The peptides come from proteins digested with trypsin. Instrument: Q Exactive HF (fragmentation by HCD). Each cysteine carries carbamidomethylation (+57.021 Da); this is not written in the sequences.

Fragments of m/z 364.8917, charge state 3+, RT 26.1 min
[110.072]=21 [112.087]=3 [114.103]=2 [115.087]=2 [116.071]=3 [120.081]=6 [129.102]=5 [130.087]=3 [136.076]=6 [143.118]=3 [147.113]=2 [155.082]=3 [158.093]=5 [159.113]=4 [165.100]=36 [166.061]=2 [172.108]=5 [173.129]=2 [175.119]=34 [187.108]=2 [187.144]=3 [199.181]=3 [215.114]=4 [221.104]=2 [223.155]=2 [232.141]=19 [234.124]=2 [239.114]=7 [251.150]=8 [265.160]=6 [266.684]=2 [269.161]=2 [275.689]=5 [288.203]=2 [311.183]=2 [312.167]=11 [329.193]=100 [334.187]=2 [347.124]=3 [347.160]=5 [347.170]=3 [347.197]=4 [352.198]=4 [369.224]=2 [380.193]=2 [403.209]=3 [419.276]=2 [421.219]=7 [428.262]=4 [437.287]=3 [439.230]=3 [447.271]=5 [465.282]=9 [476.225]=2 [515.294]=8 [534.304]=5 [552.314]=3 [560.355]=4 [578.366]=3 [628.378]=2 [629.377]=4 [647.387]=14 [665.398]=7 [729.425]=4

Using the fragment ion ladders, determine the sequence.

The precursor ion at m/z 364.8917 carries charge 3+, so its neutral mass is 1091.653 Da.

Beginning at water plus a proton (19.018), read the y ions from the C-terminus:
y1 175.119: +156.101 = R
y2 232.141: +57.022 = G
y3 329.193: +97.052 = P
y4 428.262: +99.069 = V
y5 515.294: +87.032 = S
y6 628.378: +113.084 = L/I
y7 729.425: +101.047 = T
From the final y ion to the whole peptide (MH+): 363.24 = unidentified residues

With a proton (1.007) as the starting point, the b ladder from the N-terminus reads:
b(n) 465.282: +464.275 = unidentified residues
b(n) 578.366: +113.084 = L/I
b(n) 665.398: +87.032 = S

So far the sequence reads (363.24 Da)TLSVPGR, with masses in place of the unread parts. L = Leu or Ile.

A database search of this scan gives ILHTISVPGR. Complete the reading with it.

ILH weighs 363.227, for the gap of 363.24.
Total: 1091.645 Da calculated, 1091.653 Da from the precursor.

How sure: secure
Fragment assignments: 175.119 (y1 +R); 232.141 (y2 +G); 329.193 (y3 +P); 165.100 (y3²⁺); 428.262 (y4 +V); 515.294 (y5 +S); 628.378 (y6 +I); 729.425 (y7 +T); 465.282 (b4); 578.366 (b5 +I); 665.398 (b6 +S); 158.093 (y1-NH3); 215.114 (y2-NH3); 311.183 (y3-H2O); 312.167 (y3-NH3); 447.271 (b4-H2O); 560.355 (b5-H2O); 647.387 (b6-H2O); 199.181 (a2); 437.287 (a4); 155.082 (internal PG); 159.113 (internal SV-CO); 187.108 (internal SV); 221.104 (internal HT-H2O); 223.155 (internal LH-CO); 239.114 (internal HT); 251.150 (internal LH); 334.187 (internal LHT-H2O); 352.198 (internal LHT); 439.230 (internal HTIS); 110.072 (H immonium); 112.087 (R-NH3 immonium)